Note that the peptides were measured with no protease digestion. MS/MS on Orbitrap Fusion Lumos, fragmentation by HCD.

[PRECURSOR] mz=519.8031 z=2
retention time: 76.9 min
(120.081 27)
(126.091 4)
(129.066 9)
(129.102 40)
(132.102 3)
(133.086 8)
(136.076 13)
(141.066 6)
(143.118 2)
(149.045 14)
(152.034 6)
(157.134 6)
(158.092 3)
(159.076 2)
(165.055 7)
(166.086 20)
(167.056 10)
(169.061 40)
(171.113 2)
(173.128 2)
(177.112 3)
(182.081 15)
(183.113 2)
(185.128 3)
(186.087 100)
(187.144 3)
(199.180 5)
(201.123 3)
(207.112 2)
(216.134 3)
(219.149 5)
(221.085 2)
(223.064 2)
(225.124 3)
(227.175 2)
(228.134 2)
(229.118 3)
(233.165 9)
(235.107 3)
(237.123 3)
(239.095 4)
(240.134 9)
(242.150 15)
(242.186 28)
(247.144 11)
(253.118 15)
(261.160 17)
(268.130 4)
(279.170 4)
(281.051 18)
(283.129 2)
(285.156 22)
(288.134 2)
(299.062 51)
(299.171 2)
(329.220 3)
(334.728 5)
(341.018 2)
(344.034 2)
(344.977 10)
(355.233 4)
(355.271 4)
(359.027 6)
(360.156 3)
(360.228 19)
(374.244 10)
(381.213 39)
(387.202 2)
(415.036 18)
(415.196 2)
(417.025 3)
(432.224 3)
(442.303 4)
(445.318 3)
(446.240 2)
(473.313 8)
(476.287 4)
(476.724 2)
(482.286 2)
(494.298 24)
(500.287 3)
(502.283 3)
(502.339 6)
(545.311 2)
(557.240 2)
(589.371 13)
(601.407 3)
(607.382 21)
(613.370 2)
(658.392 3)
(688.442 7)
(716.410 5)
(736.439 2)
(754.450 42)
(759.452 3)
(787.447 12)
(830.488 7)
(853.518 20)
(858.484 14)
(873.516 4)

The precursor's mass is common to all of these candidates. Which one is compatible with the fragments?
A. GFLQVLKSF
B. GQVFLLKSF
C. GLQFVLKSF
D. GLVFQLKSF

B, peptide GQVFLLKSF.

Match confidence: almost certain
Assigned peaks: 166.086 [y1], 253.118 [y2], 381.213 [y3], 494.298 [y4], 607.382 [y5], 754.450 [y6], 853.518 [y7], 186.087 [b2], 285.156 [b3], 432.224 [b4], 545.311 [b5], 658.392 [b6], 873.516 [b8], 235.107 [y2-H2O], 476.287 [y4-H2O], 589.371 [y5-H2O], 736.439 [y6-H2O], 482.286 [y8-H2O^2], 169.061 [b2-NH3], 268.130 [b3-NH3], 415.196 [b4-NH3], 158.092 [a2], 199.180 [LL-CO internal], 216.134 [KS internal], 219.149 [VF-CO internal], 227.175 [LL internal], 228.134 [QV internal], 233.165 [FL-CO internal], 242.186 [LK internal], 247.144 [VF internal], 261.160 [FL internal], 329.220 [LKS internal], 355.271 [LLK internal], 360.228 [VFL internal], 374.244 [FLL internal], 442.303 [LLKS internal], 473.313 [VFLL internal], 502.339 [FLLK internal], 120.081 [F immonium]